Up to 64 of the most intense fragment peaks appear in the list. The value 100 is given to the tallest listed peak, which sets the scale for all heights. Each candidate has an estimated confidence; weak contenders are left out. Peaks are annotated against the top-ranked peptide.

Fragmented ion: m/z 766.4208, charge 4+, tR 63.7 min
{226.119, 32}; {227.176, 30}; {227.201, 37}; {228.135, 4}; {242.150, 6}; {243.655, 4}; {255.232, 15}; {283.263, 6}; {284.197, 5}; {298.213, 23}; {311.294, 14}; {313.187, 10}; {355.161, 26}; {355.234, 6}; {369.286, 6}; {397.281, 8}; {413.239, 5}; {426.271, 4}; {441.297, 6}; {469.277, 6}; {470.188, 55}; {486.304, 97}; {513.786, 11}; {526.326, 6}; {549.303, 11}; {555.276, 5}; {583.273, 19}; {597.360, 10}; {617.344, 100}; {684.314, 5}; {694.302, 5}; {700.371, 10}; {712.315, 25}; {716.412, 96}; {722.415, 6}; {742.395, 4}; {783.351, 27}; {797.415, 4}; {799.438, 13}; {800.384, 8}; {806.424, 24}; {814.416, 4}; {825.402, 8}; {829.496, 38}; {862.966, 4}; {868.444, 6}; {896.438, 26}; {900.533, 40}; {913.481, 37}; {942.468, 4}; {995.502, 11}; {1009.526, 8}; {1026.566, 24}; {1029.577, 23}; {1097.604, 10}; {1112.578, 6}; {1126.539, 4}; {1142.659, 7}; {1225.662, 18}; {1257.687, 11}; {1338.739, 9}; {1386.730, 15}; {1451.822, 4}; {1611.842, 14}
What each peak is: 486.30 y4, 243.66 y4^2, 617.34 y5, 716.41 y6, 829.50 y7, 900.53 y8, 1029.58 y9, 1142.66 y10, 1257.69 y11, 1386.73 y12, 1611.84 y14, 806.42 y14^2, 862.97 y15^2, 227.18 b2, 298.21 b3, 397.28 b4, 526.33 b5, 597.36 b6, 700.37 b7, 799.44 b8, 913.48 b9, 1026.57 b10, 1097.60 b11, 1225.66 b12, 1338.74 b13, 1451.82 b14, 469.28 y4-NH3, 797.42 y14-H2O^2, 369.29 a4, 226.12 internal-PQ, 228.14 internal-NI, 242.15 internal-QL, 284.20 internal-LAV, 313.19 internal-IAQ, 355.16 internal-PQE, 355.23 internal-QLL, 413.24 internal-LAVE, 426.27 internal-IAQL, 470.19 internal-PQED, 583.27 internal-PQEDL, 712.32 internal-PQEDLE
Sequences that fit:
- LLAVEACVNIAQLLPQEDLEALVMPTLR - 0.99
Formula: C136H232N34O41S2; Error: -0.5 ppm; Cleavages seen: 22 of 27; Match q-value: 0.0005; Species: Mus musculus; Order not shown by the fragments: P15-Q16, P25-R28

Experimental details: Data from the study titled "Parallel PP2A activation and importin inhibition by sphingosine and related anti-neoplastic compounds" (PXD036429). The specimen is from Mus musculus. Sample conditions: material: recombinant PPP2R1A protein; treatment: 893-diazirine UV crosslinking; dose: 10 µM probe. The peptides come from proteins digested with trypsin. Precursors were fragmented using HCD; instrument: Q Exactive HF.